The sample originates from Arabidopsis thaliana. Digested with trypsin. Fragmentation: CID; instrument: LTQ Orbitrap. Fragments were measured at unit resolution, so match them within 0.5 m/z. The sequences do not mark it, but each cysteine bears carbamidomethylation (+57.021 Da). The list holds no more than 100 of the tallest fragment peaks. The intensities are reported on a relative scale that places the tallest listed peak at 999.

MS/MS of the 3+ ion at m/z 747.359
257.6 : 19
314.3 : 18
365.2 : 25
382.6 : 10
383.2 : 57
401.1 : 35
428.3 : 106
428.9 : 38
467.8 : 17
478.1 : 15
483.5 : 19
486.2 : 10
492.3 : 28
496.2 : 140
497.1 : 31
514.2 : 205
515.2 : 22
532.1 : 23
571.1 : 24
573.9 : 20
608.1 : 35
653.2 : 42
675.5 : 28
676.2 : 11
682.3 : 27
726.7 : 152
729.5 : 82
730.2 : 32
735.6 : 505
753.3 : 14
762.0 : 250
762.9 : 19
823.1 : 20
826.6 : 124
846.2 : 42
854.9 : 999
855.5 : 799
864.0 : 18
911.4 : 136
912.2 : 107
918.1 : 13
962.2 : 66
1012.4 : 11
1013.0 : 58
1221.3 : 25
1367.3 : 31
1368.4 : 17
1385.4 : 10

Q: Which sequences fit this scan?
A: ESTTLGEAM[Oxidation]GTYQPMIPNRK [0.99]

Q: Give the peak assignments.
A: {"855.5": "y7", "428.3": "y7^2", "492.3": "y8^2", "573.9": "y9^2", "653.2": "y11^2", "726.7": "y12^2", "762.0": "y13^2", "826.6": "y14^2", "854.9": "y15^2", "911.4": "y16^2", "608.1": "y16^3", "962.2": "y17^2", "675.5": "y18^3", "532.1": "b5", "496.2": "y4-18", "401.1": "b4-18", "514.2": "y4 or b5-18", "497.1": "y4-18+i"}

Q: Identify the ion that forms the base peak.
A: Assignment for m/z 854.9: y15^2, i.e. the last 15 residues (GEAMGTYQPMIPNRK), charge 2+.

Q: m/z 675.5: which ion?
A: Peak m/z 675.5 -> y18^3: the last 18 residues (TTLGEAMGTYQPMIPNRK), charge 3+.

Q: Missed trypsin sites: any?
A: Number missed: 1, directly after R19.

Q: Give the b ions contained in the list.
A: b5.